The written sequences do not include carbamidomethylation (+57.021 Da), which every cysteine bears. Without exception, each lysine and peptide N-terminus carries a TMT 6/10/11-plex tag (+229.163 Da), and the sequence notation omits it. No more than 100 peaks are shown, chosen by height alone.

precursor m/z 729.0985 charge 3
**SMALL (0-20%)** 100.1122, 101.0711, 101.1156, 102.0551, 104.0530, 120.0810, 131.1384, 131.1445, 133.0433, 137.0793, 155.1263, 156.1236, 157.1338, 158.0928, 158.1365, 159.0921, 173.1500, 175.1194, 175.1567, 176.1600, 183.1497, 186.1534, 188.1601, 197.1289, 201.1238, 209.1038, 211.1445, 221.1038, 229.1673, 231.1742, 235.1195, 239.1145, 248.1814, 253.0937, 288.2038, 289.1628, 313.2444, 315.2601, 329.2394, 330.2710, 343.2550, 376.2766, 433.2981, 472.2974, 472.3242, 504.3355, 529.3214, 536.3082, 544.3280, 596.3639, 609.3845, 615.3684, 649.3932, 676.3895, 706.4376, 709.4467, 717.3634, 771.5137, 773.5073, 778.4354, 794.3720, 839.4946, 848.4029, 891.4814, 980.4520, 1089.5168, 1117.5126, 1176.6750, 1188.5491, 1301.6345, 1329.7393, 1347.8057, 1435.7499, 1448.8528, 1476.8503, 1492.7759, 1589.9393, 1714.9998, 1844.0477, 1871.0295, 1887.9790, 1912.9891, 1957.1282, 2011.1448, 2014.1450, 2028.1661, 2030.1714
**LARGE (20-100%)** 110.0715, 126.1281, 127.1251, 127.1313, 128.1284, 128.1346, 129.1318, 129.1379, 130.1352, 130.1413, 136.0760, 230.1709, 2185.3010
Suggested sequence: IEGFTNVKELYGK
Match confidence: very high
Calculated monoisotopic mass: 2184.2763 Da | Mass error: -1.2 ppm | Share of listed intensity explained: 73% | Cleavages seen: 10 of 12 | Protein match: PDZ domain-containing protein GIPC1 (GIPC1, O14908) | Observed mass: 2184.274 Da | Order not shown by the fragments: T5-N6, V7-K8
Annotated peaks: reporter at 129.1318, intact tag at 230.1709, reporter at 127.1251, reporter at 128.1284, reporter at 127.1313, reporter at 130.1352, reporter at 126.1281, reporter at 129.1379, reporter at 130.1413, precursor at 2185.3010, reporter at 128.1346, Y immonium at 136.0760, y1 at 376.2766, F immonium at 120.0810, b1 at 343.2550, a1 at 315.2601, y2 at 433.2981, intact tag iso1 at 231.1742, y3 at 596.3639, b2 at 472.2974, reporter at 131.1384, b9 at 1476.8503, E immonium at 102.0551, y4 at 709.4467, b4 at 676.3895, b6 at 891.4814, b3 at 529.3214, Y immonium iso1 at 137.0793, b8 at 1347.8057, b10 at 1589.9393, reporter at 131.1445, a9 at 1448.8528

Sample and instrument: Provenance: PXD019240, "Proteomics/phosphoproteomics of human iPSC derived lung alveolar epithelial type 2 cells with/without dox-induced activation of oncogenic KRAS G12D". Species of origin: Homo sapiens. Conditions of this sample: strain: iPSC line with NKX2-1 GFP and SFTPC tdTomato reporters; material: iPSC-derived alveolar epithelial type 2 cells; genotype: doxycycline-inducible KRAS G12D in AAVS1; extract: whole proteome; tmt mix: doxycycline vs vehicle. The digesting enzyme was trypsin. Spectra were acquired on Q Exactive HF-X. These are deconvoluted peaks, so an ion of higher charge, the precursor included, can appear at its 1+ m/z.